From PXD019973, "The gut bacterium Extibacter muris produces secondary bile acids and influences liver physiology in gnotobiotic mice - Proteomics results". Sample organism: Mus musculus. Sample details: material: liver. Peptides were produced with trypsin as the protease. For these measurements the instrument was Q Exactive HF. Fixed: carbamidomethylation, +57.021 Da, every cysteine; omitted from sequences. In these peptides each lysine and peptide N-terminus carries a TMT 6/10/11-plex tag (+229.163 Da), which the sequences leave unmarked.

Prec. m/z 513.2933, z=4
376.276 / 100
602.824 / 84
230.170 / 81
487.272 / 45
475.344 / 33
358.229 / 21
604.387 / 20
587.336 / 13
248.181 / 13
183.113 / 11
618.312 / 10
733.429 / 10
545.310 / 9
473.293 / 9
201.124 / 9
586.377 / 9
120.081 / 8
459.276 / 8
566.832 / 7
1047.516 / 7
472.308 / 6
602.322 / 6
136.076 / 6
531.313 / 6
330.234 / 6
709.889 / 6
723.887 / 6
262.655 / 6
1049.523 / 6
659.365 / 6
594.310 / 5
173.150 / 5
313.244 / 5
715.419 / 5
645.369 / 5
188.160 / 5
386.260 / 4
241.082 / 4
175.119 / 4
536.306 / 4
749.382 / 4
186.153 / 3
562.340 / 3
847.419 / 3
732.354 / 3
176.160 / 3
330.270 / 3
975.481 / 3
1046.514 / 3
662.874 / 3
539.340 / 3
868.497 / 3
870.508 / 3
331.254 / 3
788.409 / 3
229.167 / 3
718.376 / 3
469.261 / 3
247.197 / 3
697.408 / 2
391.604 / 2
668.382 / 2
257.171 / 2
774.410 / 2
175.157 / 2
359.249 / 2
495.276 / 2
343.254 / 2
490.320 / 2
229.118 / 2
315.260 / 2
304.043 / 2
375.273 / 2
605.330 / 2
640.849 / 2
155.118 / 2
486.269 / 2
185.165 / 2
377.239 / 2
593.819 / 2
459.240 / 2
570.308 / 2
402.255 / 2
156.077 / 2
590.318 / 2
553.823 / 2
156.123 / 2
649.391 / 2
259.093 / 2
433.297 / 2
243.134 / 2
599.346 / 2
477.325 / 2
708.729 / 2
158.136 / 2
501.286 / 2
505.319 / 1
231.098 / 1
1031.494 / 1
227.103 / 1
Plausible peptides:
* QEMNKDLEEVK (99%)
Modified residues: only the fixed ones
Formula: C80[13C]12H155N18[15N]3O28S
Monoisotopic mass: 2049.1385 Da
Error: +2.7 ppm
Explained intensity: 71%
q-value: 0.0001
Protein: Apolipoprotein A-I (Apoa1, Q00623)
Position in protein: 107-117
Order not shown by the fragments: none
Fragment matches: DL-CO internal = 201.124, DL internal = 229.118, whole tag = 230.170, EE-CO internal = 231.098, EE-H2O internal = 241.082, LE internal = 243.134, EE internal = 259.093, a1 = 330.234, b1 = 358.229, y1-NH3 = 359.249, y1 = 376.276, a2 = 459.276, b2-H2O = 469.261, NK internal = 472.308, KD internal = 473.293, y2 = 475.344, b2 = 487.272, b5-H2O 2+ = 536.306, b5 2+ = 545.310, y3-H2O = 586.377, NKD internal = 587.336, a3 = 590.318, b6-H2O 2+ = 593.819, b6-NH3 2+ = 594.310, b6 2+ = 602.824, y3 = 604.387, b3 = 618.312, b7 2+ = 659.365, y4-H2O = 715.419, MNKD internal = 718.376, b8 2+ = 723.887, b4 = 732.354, y4 = 733.429, b9 2+ = 788.409